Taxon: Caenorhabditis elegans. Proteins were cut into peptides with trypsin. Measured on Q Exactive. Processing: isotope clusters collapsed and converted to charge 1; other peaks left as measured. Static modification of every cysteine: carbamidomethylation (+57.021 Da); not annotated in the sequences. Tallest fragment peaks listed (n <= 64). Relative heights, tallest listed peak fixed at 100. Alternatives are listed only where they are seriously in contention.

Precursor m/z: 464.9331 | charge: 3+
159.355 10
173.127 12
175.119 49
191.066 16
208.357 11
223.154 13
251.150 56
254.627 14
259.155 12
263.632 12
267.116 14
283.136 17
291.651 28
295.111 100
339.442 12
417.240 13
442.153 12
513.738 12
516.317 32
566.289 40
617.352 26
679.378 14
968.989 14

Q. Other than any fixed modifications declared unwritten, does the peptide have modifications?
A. None.

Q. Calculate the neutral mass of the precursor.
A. The value is 1391.777 Da, the product of (m/z − 1.00728) and 3.

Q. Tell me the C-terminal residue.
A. Arginine, i.e. R.

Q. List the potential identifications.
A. HISIDLPTVLER - 99%

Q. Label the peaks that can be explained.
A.
y1 175.119
a2 223.154
b2 251.150
y3 417.240
y4 516.317
b5 566.289
y5 617.352
b6 679.378